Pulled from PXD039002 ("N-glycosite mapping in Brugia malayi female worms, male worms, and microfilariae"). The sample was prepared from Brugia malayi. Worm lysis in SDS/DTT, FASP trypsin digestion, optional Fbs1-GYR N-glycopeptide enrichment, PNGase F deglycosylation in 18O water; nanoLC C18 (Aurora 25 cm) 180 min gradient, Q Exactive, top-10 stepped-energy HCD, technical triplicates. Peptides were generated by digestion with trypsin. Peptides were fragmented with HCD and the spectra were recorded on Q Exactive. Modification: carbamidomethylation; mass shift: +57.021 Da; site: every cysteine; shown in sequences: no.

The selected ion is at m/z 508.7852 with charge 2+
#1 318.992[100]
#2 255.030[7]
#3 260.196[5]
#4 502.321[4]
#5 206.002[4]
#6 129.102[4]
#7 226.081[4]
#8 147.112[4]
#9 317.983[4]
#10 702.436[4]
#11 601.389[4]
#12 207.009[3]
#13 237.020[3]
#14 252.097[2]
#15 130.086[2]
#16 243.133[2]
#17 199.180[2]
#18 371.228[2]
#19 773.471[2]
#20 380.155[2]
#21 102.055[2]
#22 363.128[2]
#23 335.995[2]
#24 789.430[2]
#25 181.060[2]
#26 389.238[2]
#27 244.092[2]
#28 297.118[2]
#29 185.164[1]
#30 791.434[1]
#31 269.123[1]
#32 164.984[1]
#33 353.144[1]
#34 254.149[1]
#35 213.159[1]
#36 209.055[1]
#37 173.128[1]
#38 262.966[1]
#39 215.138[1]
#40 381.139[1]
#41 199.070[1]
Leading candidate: ENATVLELK
Certainty: firm, 99%
Other contenders: none in contention
Modified residues: none; Calculated mass: 1015.5550 Da; Precursor mass error: +0.9 ppm; Bonds covered: 7 of 8; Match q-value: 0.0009; Protein: Ubiquitin-like domain-containing protein (Bma-elb-1, A0A4E9F7E9); Location: 33-41; Organism: Brugia malayi; Order taken from the database: E1-N2
Matched peaks:
mz,ion
102.055,a1
129.102,y1-H2O
130.086,y1-NH3
147.112,y1
226.081,b2-H2O
244.092,b2
260.196,y2
297.118,b3-H2O
371.228,y3-H2O
389.238,y3
502.321,y4
601.389,y5
702.436,y6
773.471,y7